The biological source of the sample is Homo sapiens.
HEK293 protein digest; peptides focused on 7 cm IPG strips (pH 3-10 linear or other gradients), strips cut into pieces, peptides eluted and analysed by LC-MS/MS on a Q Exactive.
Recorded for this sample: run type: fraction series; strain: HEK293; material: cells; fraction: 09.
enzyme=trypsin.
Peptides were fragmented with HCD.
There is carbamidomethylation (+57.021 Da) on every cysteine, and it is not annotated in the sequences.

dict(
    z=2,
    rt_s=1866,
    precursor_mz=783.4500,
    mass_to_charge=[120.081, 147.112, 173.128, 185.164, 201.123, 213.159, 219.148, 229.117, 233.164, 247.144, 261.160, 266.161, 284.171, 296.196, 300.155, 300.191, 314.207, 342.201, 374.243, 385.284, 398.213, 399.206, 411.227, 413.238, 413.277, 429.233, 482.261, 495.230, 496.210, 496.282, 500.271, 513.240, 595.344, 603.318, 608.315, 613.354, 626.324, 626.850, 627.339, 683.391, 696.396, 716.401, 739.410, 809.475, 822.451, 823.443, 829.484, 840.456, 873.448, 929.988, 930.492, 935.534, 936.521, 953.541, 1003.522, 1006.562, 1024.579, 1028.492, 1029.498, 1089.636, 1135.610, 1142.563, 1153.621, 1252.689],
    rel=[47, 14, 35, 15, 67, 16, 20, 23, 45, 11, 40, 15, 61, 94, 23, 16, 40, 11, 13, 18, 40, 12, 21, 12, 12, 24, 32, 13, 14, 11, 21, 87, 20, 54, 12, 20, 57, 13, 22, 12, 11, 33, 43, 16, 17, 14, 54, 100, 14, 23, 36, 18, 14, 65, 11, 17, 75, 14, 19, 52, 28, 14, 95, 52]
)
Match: ISIVEALTLLN[Deamidated]NHK (0.70); ISIVEALTLLNN[Deamidated]HK (0.30)
These differ only in where the modification sits.
Protein: NADH dehydrogenase [ubiquinone] 1 alpha subcomplex assembly factor 4 (NDUFAF4, Q9P032)
Protein positions: 114-127
Measured neutral mass: 1564.885 Da
Fragment ions for the leading candidate: 147.112 (y1) | 173.128 (a2) | 185.164 (int(IV-CO)) | 201.123 (b2) | 213.159 (int(IV)) | 229.117 (int(VE)) | 266.161 (y2-H2O) | 284.171 (y2) | 296.196 (b3-H2O) | 300.155 (int(VEA)) | 300.191 (int(SIV)) | 314.207 (b3) | 342.201 (int(IVE)) | 398.213 (y3) | 413.238 (int(IVEA)) | 413.277 (b4) | 429.233 (int(SIVE)) | 495.230 (y4-H2O) | 496.210 (y4-NH3) | 513.240 (y4) | 595.344 (b6-H2O) | 613.354 (b6) | 626.324 (y5) | 626.850 (y11^2) | 683.391 (y12^2) | 739.410 (y6) | 809.475 (b8-H2O) | 822.451 (y7-H2O) | 840.456 (y7) | 935.534 (y8-H2O) | 936.521 (y8-NH3) | 953.541 (y8) | 1006.562 (y9-H2O) | 1024.579 (y9) | 1135.610 (y10-H2O) | 1153.621 (y10) | 1252.689 (y11)